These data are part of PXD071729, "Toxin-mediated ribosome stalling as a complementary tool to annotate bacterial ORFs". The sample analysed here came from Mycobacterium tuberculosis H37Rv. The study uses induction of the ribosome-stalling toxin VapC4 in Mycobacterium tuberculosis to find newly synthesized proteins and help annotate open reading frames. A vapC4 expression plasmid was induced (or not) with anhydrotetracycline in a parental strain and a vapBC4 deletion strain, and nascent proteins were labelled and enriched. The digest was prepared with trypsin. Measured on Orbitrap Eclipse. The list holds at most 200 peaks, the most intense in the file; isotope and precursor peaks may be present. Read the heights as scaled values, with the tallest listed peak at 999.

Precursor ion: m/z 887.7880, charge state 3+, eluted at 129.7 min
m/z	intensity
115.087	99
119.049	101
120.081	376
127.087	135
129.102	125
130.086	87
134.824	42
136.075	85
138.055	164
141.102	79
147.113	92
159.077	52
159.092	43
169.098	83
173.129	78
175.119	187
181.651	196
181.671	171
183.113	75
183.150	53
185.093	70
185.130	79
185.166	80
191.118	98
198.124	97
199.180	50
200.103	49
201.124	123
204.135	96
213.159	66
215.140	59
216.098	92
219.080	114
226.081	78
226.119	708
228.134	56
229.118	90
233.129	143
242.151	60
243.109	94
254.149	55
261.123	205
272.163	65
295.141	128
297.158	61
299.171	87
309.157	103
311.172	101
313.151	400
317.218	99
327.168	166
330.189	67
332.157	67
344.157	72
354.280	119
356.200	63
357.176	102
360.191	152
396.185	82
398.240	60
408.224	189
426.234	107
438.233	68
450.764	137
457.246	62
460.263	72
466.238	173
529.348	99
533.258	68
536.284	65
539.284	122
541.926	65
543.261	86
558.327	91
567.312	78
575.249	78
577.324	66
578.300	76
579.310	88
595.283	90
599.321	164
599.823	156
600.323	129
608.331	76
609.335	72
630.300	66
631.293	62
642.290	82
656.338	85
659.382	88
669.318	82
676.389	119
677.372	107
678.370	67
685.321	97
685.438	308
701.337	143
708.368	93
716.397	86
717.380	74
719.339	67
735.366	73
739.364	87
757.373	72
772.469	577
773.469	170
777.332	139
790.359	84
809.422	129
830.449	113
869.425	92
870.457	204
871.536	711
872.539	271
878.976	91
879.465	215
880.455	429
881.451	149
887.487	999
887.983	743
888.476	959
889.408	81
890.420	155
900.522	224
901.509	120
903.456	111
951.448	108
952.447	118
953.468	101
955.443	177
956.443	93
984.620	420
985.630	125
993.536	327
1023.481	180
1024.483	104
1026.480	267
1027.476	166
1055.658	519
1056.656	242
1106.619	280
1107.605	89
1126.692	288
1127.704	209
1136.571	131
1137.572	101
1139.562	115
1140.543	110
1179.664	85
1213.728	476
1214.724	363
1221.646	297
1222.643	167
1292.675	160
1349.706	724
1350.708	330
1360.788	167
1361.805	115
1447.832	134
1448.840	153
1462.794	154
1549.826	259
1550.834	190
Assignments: F immonium = 120.08 | y1-H2O = 129.10 | y1-NH3 = 130.09 | Y immonium = 136.08 | y1 = 147.11 | W immonium = 159.09 | y2²⁺ = 169.10 | a2 = 191.12 | y3 = 438.23 | y4 = 539.28 | b5 = 578.30 | y12²⁺ = 656.34 | b6 = 677.37 | b6 isotope = 678.37 | y6 = 739.36 | y8 = 955.44 | y8 isotope = 956.44 | y9 = 1026.48 | y9 isotope = 1027.48 | y10 = 1139.56
Match: AFPYVVVTGIAMTTALATDAETTW[Trp->Kynurenin]K (confidence 0.35)